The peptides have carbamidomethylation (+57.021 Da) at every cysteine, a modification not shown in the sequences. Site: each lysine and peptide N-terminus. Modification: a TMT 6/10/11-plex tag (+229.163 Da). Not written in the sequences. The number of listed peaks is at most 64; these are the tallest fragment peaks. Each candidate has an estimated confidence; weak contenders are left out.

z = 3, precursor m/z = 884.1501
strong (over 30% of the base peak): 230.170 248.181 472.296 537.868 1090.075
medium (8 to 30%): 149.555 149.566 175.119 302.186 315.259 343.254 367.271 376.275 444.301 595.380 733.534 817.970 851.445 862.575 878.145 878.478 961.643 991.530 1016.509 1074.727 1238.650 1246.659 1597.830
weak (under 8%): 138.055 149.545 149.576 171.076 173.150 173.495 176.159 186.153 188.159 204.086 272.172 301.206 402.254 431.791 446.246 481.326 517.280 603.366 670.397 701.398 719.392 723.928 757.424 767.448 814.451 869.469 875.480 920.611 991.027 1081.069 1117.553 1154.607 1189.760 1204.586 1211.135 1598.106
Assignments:
ion	m/z
y_1	376.275
y_2	733.534
y_2 2+	367.271
y_3	862.575
y_3 2+	431.791
y_4	961.643
y_4 2+	481.326
y_5	1074.727
y_5 2+	537.868
y_6	1189.760
y_6 2+	595.380
y_8 2+	723.928
y_9 2+	767.448
y_10 2+	817.970
y_11 2+	875.480
y_14 2+	991.027
y_16 2+	1090.075
y_17 2+	1154.607
b_1	343.254
b_2	472.296
b_4	670.397
b_5	757.424
b_6	814.451
b_8	1016.509
b_9	1117.553
b_10	1204.586
y_16-H2O 2+	1081.069
a_1	315.259
a_2	444.301
precursor-H2O 3+	878.145
precursor-NH3 3+	878.478
cleaved tag	230.170
y_14 2+ 13C	991.530
Suggested sequence: LEPTSGSDTSQEDLVEKK
Certainty: almost certain
Next best: n/a
Precursor mass error: -1.2 ppm
Share of listed intensity explained: 69%
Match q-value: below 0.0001
Observed mass: 2649.428 Da
Order not fixed by the main ion series: P3-T4, Q11-E12

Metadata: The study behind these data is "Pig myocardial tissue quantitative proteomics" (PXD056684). The specimen is from Sus scrofa domesticus. Recorded for this sample: strain: Large White; material: myocardial tissue. Protease used: trypsin. MS instrument: Orbitrap Fusion | fragmentation: HCD.